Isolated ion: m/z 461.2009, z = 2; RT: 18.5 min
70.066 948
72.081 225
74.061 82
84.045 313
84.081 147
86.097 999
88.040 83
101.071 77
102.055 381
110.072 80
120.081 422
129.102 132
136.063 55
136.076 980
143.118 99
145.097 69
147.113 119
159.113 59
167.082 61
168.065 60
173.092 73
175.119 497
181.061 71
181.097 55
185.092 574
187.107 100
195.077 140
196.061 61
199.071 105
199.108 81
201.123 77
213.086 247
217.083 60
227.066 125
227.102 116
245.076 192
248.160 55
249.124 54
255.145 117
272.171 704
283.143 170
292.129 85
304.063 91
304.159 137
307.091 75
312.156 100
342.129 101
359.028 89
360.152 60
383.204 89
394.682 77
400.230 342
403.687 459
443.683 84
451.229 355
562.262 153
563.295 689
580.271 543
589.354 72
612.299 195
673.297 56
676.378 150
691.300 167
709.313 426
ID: DPEEFER
How sure: 0.99
Mass error: -0.4 ppm; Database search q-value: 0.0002; Protein: Small ribosomal subunit protein uS2 (Q8MPF7); Position in protein: 208-214; Protein's organism: Toxoplasma gondii; Neutral mass: 920.387 Da; Order taken from the database: none
Matched peaks: 70.07: P immonium, 84.05: E-18 immonium, 88.04: a1, 102.06: E immonium, 120.08: F immonium, 175.12: y1, 185.09: a2, 195.08: b2-18, 213.09: b2, 304.16: y2, 342.13: b3, 394.68: y6-18(2+), 403.69: y6(2+), 451.23: y3, 562.26: y4-18, 580.27: y4, 691.30: y5-18, 709.31: y5

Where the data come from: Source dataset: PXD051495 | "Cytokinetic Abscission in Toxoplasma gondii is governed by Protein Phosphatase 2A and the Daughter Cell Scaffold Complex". The sample comes from Toxoplasma gondii. The study characterizes a predicted protein phosphatase 2A complex (PP2A-2) and Daughter Cell Scaffold proteins needed for cytokinetic abscission in Toxoplasma gondii tachyzoites. Co-immunoprecipitation of epitope-tagged PP2A-A2 (myc) and PP2A-C2 (Ty) from conditional knockdown strains, with the parental DiCre strain as control, was analysed by mass spectrometry to find interacting partners, in one biological replicate; the soluble input fraction was also analysed. Digestion was done with trypsin. MS/MS acquired on Q Exactive HF.